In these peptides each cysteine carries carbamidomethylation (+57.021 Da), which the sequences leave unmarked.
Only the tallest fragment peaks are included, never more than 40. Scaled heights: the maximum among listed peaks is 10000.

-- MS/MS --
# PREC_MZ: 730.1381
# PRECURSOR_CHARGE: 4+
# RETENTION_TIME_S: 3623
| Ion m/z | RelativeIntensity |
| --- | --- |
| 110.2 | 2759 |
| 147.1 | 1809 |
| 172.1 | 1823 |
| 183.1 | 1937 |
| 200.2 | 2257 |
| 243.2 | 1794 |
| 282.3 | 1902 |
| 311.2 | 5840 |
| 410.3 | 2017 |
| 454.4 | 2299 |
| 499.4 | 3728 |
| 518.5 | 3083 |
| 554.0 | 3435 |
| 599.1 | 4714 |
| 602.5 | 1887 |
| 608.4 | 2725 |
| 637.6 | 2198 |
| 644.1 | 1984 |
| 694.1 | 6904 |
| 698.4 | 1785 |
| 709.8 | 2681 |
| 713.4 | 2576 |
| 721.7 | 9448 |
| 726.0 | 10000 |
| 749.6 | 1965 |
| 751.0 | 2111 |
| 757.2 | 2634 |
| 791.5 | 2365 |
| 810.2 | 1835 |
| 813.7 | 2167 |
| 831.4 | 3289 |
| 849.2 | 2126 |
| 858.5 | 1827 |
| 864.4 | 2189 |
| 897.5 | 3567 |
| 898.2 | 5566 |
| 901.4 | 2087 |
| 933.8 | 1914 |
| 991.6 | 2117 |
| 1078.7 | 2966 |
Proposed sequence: QAQVVM(+15.99)HDQAPALIIAHSTVYEPVRK 0.99
Modified residues: oxidation on M6
Share of listed intensity explained: 55%
Bonds covered: 13 of 25
Neutral mass: 2916.523 Da
Residues the ladder does not order: Q1-A2, V5-A10, A16-H17, T19-V20, Y21-E22, P23-R25
Identified fragments: immonium H = 110.2 | y1+ = 147.1 | a2+ = 172.1 | b2-NH3+ = 183.1 | b2+ = 200.2 | b3-NH3+ = 311.2 | b4-NH3+ = 410.3 | y4+ = 499.4 | y16+++ = 599.1 | y11++ = 644.1 | b20+++ = 709.8 | precursor-H2O++++ = 726.0 | b14-H2O++ = 751.0 | y13++ = 757.2 | y6+ = 791.5 | y14++ = 813.7 | y22+++ = 831.4 | y15++ = 849.2 | y23+++ = 864.4 | y16++ = 897.5 | y8+ = 991.6 | y9+ = 1078.7

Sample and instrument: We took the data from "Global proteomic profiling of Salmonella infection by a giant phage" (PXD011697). Sample details: organism: Salmonella enterica serovar Typhimurium; material: cells; medium: M9CA medium with glucose. Proteins were proteolysed with trypsin. The mass spectrometer was Orbitrap Fusion Lumos. Fragments were measured at unit resolution, so match them within 0.5 m/z.